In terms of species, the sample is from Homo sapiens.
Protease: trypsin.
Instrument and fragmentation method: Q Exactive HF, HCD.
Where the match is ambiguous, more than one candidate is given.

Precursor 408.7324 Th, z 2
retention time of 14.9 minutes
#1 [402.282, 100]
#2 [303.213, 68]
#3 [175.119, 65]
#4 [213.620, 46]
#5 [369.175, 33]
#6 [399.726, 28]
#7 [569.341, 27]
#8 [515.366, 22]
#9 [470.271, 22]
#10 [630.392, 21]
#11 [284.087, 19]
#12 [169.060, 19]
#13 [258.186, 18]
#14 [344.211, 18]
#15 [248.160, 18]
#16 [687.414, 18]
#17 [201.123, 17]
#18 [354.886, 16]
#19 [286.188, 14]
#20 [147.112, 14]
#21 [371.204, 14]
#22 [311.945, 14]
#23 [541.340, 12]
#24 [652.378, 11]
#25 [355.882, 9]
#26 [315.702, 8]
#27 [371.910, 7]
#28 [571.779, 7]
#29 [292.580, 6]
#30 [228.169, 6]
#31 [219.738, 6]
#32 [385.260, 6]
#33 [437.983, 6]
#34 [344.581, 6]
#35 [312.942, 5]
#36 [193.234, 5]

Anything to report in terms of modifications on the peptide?
No, there is none to report.

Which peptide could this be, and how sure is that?
1) EGDIVKR: 99%

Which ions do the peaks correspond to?
y3: 402.28
y2: 303.21
y1: 175.12
prec-18(2+): 399.73
y4: 515.37
y5: 630.39
b3-18: 284.09
b2-18: 169.06
y4(2+): 258.19
y6(2+): 344.21
y6: 687.41
y2-17: 286.19
y5(2+): 315.70
int(VK): 228.17
y3-17: 385.26

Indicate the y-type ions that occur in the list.
y1, y2, y3, y4, y5 and y6.